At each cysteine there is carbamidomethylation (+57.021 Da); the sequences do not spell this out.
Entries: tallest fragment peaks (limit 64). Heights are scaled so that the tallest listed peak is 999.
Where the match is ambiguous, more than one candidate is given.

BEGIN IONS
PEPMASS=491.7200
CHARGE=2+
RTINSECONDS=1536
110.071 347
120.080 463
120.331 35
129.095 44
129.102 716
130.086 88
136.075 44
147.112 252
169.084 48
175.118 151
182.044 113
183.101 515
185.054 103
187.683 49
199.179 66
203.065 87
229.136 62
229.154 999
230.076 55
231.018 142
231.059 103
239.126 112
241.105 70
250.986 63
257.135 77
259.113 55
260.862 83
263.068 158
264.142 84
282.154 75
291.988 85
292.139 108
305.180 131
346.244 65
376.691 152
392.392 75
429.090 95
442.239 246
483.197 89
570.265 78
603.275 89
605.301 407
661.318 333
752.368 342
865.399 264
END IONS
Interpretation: DDFYHGTK
P(correct): 90%
PTMs: none
Elemental formula: C44H59N11O15
Calculated monoisotopic mass: 981.4192 Da
Matched intensity: 44%
Backbone bonds with an ion: 5 of 7
Protein match: Dihydropyrimidinase-related protein 5 (DPYSL5, Q9BPU6)
Species: Homo sapiens
Interpreted peaks: H immonium = 110.071, F immonium = 120.080, y1-H2O = 129.102, y1-NH3 = 130.086, Y immonium = 136.075, y1 = 147.112, a2 = 203.065, b2 = 231.059, y3 = 305.180, y6++ = 376.691, y4 = 442.239, precursor-NH3++ = 483.197, y5 = 605.301, y6 = 752.368

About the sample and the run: organism=Homo sapiens. Spectra were acquired by HCD fragmentation.